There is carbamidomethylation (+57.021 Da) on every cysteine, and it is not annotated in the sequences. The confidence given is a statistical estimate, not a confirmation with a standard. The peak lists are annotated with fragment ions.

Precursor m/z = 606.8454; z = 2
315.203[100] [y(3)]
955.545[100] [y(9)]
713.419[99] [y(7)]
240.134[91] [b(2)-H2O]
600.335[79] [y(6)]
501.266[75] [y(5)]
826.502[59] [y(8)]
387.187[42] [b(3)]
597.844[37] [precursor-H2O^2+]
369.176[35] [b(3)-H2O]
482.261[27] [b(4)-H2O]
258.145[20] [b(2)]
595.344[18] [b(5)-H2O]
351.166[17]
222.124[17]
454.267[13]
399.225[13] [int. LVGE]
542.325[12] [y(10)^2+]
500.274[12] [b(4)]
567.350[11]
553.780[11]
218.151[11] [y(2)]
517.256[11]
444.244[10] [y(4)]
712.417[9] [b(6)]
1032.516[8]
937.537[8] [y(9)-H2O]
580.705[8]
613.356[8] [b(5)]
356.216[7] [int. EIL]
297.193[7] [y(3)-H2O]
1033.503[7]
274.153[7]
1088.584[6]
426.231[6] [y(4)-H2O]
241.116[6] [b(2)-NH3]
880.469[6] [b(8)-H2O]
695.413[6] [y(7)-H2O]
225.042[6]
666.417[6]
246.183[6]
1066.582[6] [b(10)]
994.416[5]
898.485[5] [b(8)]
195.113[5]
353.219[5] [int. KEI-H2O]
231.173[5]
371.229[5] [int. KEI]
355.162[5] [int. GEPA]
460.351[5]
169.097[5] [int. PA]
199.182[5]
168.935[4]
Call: EKEILVGEPAK
Confidence in the match: near certain, 99%
PTMs: none
Molecular formula: C54H93N13O18
Monoisotopic mass: 1211.6762 Da
Measured neutral mass: 1211.676 Da
Residues whose order the peaks leave open: none

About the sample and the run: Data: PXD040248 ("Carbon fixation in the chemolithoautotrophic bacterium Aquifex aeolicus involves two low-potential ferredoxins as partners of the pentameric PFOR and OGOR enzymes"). The sample was obtained from Aquifex aeolicus. Recorded for this sample: strain: VF5; material: cells; medium: SME mineral medium with H2/CO2 and thiosulfate; time: late exponential phase; extract: soluble fraction. Digested with trypsin. The spectra come from Q Exactive, and fragmentation was by HCD.